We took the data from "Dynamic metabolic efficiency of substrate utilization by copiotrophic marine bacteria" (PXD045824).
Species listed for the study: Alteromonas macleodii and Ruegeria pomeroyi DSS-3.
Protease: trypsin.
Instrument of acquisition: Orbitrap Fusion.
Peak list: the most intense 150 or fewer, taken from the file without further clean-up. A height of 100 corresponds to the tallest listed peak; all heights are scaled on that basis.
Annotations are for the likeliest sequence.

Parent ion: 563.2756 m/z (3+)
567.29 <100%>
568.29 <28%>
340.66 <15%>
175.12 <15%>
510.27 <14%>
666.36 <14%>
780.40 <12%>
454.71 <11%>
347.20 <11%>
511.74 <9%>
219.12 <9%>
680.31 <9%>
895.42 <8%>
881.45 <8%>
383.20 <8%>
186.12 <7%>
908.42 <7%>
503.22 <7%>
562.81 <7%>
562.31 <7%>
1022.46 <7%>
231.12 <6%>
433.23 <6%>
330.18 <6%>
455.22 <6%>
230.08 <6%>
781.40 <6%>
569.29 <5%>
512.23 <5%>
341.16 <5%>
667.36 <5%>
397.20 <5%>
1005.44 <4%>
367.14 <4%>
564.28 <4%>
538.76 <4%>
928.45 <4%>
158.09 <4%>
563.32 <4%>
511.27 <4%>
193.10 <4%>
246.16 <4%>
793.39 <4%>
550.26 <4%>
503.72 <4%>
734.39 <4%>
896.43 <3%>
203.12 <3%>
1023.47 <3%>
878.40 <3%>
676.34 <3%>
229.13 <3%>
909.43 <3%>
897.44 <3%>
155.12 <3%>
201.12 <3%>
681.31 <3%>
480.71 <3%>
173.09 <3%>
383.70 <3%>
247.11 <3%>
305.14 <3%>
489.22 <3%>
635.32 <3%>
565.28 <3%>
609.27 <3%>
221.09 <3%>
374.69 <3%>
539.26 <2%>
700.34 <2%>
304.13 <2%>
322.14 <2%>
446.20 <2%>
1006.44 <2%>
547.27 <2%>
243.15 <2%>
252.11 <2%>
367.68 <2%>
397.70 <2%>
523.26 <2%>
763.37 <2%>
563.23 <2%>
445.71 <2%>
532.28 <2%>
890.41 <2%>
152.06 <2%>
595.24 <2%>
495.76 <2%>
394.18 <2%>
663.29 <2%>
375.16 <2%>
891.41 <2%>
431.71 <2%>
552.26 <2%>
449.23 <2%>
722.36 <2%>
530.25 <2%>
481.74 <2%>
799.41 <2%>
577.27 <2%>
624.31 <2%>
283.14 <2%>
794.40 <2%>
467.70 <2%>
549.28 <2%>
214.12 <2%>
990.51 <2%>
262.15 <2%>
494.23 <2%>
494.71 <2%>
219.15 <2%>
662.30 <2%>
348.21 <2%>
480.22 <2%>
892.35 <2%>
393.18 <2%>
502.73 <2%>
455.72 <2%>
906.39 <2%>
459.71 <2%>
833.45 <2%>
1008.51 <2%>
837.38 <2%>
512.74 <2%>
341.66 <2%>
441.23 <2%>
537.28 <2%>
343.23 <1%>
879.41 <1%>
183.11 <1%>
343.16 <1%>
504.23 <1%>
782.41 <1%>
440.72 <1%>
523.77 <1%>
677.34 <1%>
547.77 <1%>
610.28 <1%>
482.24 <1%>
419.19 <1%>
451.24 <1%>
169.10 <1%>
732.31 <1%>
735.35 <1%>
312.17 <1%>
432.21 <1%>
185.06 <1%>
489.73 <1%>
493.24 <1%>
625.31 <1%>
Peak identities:
175.12  y(1)+
246.16  y(2)+
347.20  y(3)+
510.27  y(4)+
567.29  y(5)+
666.36  y(6)+
780.40  y(7)+
895.42  y(8)+
1008.51  y(9)+
451.24  b(5)+
283.14  b(6)++
680.31  b(7)+
340.66  b(7)++
793.39  b(8)+
397.20  b(8)++
908.42  b(9)+
454.71  b(9)++
1022.46  b(10)+
511.74  b(10)++
330.18  y(3)-NH3+
493.24  y(4)-NH3+
549.28  y(5)-H2O+
550.26  y(5)-NH3+
763.37  y(7)-NH3+
878.40  y(8)-NH3+
433.23  b(5)-H2O+
547.27  b(6)-H2O+
662.30  b(7)-H2O+
663.29  b(7)-NH3+
890.41  b(9)-H2O+
445.71  b(9)-H2O++
446.20  b(9)-NH3++
1005.44  b(10)-NH3+
502.73  b(10)-H2O++
503.22  b(10)-NH3++
158.09  a(3)+
173.09  internal TA
186.12  internal GK
193.10  internal GY-CO
214.12  internal NV
221.09  internal GY
230.08  internal ND
243.15  internal GGK
252.11  internal HN
304.13  internal GYT-H2O
322.14  internal GYT
343.16  internal NDL
367.14  internal HND
393.18  internal GYTA
480.22  internal HNDL
341.16  b(7)++ 13C
341.66  b(7)++ 13C2
348.21  y(3)+ 13C
397.70  b(8)++ 13C
455.22  b(9)++ 13C
455.72  b(9)++ 13C2
503.72  b(10)-NH3++ 13C
504.23  b(10)-NH3++ 13C2
511.27  y(4)+ 13C
512.23  b(10)++ 13C
512.74  b(10)++ 13C2
568.29  y(5)+ 13C
569.29  y(5)+ 13C2
667.36  y(6)+ 13C
681.31  b(7)+ 13C
781.40  y(7)+ 13C
782.41  y(7)+ 13C2
794.40  b(8)+ 13C
879.41  y(8)-NH3+ 13C
891.41  b(9)-H2O+ 13C
896.43  y(8)+ 13C
897.44  y(8)+ 13C2
909.43  b(9)+ 13C
1006.44  b(10)-NH3+ 13C
1023.47  b(10)+ 13C
Top candidate: AGGKHNDLDNVGYTAR (confidence 99%)
Theoretical neutral mass: 1686.8074 Da
Intensity explained: 70%
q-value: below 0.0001
Protein match: Alanine--tRNA ligase (alaS, Q5LRU1)
Protein positions: 70-85
Protein's organism: Ruegeria pomeroyi
Measured neutral mass: 1686.805 Da
Residues whose order the peaks leave open: A1-H5